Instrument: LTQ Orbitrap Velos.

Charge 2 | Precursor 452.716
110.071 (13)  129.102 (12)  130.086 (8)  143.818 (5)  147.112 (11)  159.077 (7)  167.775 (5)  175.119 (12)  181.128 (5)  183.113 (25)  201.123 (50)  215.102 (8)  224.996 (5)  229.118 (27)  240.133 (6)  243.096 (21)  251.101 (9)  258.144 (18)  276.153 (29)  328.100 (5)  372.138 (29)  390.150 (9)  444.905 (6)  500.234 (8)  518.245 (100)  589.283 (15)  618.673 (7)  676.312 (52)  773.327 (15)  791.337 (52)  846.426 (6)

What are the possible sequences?
LDASKY(ph)K [98%]

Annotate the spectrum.
129.102: y1-H2O; 130.086: y1-NH3; 147.112: y1; 159.077: internal-AS; 201.123: a2; 229.118: b2; 258.144: b5²⁺; 372.138: y2-H2O; 390.150: y2; 500.234: y3-H2O; 518.245: y3; 676.312: y5; 773.327: y6-H2O; 791.337: y6

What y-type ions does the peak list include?
y1, y2, y3, y5 and y6.